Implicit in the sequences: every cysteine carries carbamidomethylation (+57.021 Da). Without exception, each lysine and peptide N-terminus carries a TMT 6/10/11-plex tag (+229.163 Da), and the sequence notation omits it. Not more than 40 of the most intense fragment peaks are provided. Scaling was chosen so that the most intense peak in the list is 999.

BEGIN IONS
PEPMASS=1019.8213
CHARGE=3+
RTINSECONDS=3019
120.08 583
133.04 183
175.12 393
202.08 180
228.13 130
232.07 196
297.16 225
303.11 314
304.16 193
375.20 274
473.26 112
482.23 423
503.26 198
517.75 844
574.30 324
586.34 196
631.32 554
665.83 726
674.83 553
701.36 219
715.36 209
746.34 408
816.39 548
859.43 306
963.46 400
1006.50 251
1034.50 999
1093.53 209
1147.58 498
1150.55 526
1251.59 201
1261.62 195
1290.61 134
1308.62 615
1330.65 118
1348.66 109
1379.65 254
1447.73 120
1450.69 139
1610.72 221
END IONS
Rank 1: DGAIDDFALNSVCAAGTGSFLDQQAER (confident)
PTMs: only the fixed ones
Bond coverage: 24 of 26
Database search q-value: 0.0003
Species: Oceanidesulfovibrio marinus
Order taken from the database: D1-A3
Ion assignments: F immonium 120.08 | C(cam) immonium 133.04 | y1 175.12 | int NS 202.08 | int LN 228.13 | int CA 232.07 | int CAA 303.11 | y2 304.16 | y3 375.20 | b3 473.26 | y4 503.26 | b4 586.34 | y5 631.32 | b5 701.36 | y6 746.34 | b6 816.39 | y7 859.43 | b7 963.46 | y8 1006.50 | b8 1034.50 | y9 1093.53 | b9 1147.58 | y10 1150.55 | y11 1251.59 | b10 1261.62 | y12-H2O 1290.61 | y12 1308.62 | b11-H2O 1330.65 | b11 1348.66 | y13 1379.65 | b12 1447.73 | y14 1450.69 | y15 1610.72

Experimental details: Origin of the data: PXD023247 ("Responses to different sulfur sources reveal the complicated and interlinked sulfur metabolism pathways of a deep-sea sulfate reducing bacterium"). This one is from Oceanidesulfovibrio marinus. Conditions of this sample: run type: fraction series; strain: CS1; material: cells. Digestion enzyme: trypsin. Run on Q Exactive Plus, fragmented with HCD.